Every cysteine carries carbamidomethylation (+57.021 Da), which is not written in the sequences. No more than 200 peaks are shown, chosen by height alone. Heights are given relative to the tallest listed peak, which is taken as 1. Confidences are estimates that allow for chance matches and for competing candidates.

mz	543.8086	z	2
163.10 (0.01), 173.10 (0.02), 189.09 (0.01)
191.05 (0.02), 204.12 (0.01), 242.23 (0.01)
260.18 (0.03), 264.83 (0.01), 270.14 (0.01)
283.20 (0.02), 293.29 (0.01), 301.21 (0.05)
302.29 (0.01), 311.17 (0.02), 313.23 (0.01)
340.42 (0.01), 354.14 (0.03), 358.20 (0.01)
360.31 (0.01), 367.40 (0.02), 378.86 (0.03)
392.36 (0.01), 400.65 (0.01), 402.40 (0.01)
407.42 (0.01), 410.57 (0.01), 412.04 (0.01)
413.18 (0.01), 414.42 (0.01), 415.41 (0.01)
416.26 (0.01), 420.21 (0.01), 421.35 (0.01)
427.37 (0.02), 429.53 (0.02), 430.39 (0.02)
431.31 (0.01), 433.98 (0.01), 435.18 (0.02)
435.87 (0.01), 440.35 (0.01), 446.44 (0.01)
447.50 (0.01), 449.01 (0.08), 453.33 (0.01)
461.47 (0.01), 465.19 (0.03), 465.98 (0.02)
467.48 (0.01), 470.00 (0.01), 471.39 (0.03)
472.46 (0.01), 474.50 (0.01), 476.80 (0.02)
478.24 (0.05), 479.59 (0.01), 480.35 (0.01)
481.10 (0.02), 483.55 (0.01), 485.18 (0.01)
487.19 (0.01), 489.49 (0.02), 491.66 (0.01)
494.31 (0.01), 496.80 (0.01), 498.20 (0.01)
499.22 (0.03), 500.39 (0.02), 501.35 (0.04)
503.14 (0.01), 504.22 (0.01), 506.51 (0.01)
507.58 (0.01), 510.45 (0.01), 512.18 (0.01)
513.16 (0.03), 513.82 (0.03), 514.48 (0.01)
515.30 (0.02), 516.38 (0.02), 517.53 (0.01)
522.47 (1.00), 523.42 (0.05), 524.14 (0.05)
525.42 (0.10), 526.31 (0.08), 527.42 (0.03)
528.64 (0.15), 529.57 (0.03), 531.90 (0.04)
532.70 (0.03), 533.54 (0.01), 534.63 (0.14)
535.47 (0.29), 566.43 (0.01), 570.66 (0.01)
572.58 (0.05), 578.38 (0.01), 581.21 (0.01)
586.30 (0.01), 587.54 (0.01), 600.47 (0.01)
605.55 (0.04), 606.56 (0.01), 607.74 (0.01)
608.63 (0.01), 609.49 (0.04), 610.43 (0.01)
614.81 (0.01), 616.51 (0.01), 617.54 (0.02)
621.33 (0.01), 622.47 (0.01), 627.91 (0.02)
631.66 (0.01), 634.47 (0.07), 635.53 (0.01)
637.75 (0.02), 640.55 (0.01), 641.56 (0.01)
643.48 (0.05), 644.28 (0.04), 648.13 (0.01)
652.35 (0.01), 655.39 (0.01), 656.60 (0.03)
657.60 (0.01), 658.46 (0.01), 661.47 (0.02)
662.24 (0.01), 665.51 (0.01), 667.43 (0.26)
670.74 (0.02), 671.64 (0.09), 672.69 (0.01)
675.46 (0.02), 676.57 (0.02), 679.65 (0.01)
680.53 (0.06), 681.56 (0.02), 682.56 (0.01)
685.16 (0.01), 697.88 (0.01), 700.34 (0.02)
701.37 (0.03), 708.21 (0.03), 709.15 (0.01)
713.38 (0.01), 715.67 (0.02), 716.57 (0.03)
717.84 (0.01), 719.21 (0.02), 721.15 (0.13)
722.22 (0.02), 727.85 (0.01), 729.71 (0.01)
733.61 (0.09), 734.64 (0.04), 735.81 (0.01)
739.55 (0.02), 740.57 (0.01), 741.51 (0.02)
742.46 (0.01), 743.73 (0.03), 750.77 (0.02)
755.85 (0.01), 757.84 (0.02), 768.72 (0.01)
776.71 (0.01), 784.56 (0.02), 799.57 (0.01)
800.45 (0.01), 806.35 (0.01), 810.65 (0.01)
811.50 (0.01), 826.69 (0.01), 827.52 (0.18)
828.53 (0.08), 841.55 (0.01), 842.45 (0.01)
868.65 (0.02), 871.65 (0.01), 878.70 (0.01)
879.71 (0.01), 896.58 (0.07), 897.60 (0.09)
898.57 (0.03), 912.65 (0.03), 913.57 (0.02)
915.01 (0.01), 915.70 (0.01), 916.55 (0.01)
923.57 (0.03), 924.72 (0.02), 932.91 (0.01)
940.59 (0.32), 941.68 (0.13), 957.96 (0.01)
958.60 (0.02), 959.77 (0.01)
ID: (carb)-FYVRAFIK 0.85; alternatively something unlisted 0.15
Error: +0.4 ppm | Share of listed intensity explained: 22% | Bond coverage: 7 of 7 | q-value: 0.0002 | Observed mass: 1085.603 Da
Fragment assignments:
940.59 b7
827.52 b6
941.68 b7 isotope
733.61 y6
828.53 b6 isotope
449.01 y7++
634.47 y5
896.58 y7
680.53 b5
609.49 b4
734.64 y6 isotope
354.14 b2
260.18 y2
923.57 b7-NH3
716.57 y6-NH3
681.56 b5 isotope
617.54 y5-NH3
924.72 b7-NH3 isotope
635.53 y5 isotope
610.43 b4 isotope

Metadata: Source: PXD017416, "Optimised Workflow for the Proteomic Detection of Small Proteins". The sample was prepared from Bacillus subtilis subsp. subtilis str. 168. Cells sonicated; optional small-protein enrichment on 8.5 nm pore styrene-divinylbenzene resin; TCEP/iodoacetamide; digestion with trypsin, Lys-C or Arg-C (RapiGest in main experiment); C18 tips; nanoLC C18 20 cm; top20 CID on Orbitrap Elite or top10 HCD on Q Exactive. The sample: strain: 168 trp+; material: cells; extract: Lys-C digest; method: LTQ Orbitrap Elite, CID. The protease used was trypsin. Tandem mass spectra were obtained by CID. Fragment tolerance: 0.5 m/z.